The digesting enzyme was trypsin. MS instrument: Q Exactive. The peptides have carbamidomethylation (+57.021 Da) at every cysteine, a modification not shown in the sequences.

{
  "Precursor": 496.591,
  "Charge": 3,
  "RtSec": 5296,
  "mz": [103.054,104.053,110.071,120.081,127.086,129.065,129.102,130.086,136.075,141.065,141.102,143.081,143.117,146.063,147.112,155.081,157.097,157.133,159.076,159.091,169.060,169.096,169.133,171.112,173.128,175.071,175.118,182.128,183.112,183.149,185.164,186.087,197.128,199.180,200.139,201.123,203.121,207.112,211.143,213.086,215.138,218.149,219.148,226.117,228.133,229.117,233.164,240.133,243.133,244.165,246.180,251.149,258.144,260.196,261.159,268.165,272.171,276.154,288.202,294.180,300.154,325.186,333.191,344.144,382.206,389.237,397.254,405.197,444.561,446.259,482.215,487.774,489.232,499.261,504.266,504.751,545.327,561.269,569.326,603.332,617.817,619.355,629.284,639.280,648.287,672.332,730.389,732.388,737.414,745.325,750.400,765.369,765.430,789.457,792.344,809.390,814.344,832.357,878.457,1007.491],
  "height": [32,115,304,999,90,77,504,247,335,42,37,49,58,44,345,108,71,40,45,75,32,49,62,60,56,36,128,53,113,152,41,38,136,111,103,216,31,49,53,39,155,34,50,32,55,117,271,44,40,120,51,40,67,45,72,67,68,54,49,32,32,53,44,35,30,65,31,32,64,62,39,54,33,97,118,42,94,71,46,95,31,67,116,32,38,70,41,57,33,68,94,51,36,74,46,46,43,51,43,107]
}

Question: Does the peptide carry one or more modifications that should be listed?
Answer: No modification to report.

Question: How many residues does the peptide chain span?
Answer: Residues: 14.

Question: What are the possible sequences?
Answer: VGPLNPTHGFSSFK
Confidence: firm
Next best: none

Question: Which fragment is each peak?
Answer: 110.071 [immonium H], 120.081 [immonium F], 129.102 [a2], 130.086 [y1-NH3], 147.112 [y1], 157.097 [b2], 268.165 [internal-GPL], 294.180 [y2], 325.186 [internal-PLN], 382.206 [internal-GPLN], 405.197 [y7++], 444.561 [y12+++], 561.269 [y10++], 617.817 [y11++], 672.332 [y6], 809.390 [y7], 1007.491 [y9]
Probable co-eluting peptide: ELFVDLEK (2+, m/z 496.77): 243.133 [b2], 276.154 [y2], 389.237 [y3], 504.266 [y4], 603.332 [y5], 750.400 [y6]